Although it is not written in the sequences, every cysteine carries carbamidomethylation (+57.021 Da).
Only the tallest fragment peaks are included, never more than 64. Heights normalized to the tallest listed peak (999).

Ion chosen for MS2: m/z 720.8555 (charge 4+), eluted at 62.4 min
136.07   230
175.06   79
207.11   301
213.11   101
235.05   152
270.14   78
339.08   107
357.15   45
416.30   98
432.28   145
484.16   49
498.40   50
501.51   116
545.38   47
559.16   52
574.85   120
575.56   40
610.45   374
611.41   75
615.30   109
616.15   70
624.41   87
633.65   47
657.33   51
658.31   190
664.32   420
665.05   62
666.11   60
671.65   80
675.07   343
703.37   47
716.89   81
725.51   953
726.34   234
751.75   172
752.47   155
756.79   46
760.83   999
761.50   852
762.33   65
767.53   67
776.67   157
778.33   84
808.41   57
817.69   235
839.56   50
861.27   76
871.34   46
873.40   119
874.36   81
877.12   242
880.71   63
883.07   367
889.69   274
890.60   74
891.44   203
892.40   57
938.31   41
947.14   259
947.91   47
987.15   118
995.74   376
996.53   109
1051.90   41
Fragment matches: 175.06 y1, 416.30 y3, 501.51 y8++, 610.45 y10++, 675.07 y11++, 725.51 y12++, 760.83 y13++, 817.69 y14++, 861.27 y15++, 889.69 y16++, 947.14 y17++, 995.74 y18++, 664.32 y18+++, 776.67 y21+++, 883.07 y24+++, 235.05 b2, 778.33 b7, 891.44 b8, 624.41 b12++, 270.14 y2-H2O, 873.40 b8-H2O, 207.11 a2, 136.07 Y immonium, 874.36 b8-H2O isotope, 892.40 b8 isotope
Best candidate: AYMTSHSIPDGSIATEAFGEQRDKLR [very high]
Theoretical neutral mass: 2879.3872 Da | Bond coverage: 15 of 25 | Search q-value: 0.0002 | Protein: OmpA family protein (N4G62_03365, A0ABU5LM94) | Protein positions: 325-350

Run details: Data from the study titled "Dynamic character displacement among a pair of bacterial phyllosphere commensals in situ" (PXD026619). The study's record names Rhizobium sp. Leaf68 and Sphingomonas sp. Leaf257. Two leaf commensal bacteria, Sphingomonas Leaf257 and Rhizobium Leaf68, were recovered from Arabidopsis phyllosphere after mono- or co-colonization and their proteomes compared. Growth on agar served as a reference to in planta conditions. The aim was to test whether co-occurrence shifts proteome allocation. enzyme=trypsin. Setup: Orbitrap Fusion, HCD. MS2 resolution: low (0.5 m/z tolerance).